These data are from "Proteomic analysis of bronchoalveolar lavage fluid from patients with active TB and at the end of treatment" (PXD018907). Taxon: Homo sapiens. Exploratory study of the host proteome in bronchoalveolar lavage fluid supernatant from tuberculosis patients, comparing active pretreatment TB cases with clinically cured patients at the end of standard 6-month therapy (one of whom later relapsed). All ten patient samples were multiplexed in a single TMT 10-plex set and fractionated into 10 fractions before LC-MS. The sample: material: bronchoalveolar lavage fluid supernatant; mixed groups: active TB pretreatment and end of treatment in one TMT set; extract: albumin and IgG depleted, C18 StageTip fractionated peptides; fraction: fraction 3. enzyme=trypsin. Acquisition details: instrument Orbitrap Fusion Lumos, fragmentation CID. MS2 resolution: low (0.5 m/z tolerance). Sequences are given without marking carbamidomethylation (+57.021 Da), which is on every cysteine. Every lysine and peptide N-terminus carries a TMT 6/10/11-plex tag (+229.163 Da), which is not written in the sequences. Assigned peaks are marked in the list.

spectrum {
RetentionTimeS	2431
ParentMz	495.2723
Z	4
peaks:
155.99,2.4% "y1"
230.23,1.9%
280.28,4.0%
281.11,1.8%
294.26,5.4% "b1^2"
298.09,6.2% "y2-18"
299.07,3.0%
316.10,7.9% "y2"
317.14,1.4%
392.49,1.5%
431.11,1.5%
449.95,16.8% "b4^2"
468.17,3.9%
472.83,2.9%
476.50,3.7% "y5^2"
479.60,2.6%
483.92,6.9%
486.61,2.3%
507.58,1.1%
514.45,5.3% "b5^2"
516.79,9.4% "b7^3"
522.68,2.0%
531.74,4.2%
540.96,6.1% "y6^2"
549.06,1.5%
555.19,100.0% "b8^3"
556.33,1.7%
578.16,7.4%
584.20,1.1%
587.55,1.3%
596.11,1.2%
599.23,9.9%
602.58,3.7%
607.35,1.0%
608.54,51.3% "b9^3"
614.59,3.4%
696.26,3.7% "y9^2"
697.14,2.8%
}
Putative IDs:
1) KPVDEYKDCH - confident, 99%
Mods: only the fixed ones | Molecular formula: C79[13C]12H143N18[15N]3O25S | Error: +0.1 ppm | Source protein: Serotransferrin (TF, P02787) | Location: 252-261 | Observed mass: 1977.060 Da | Termini: one end was not made by the enzyme | Order not shown by the fragments: P2-D4, Y6-K7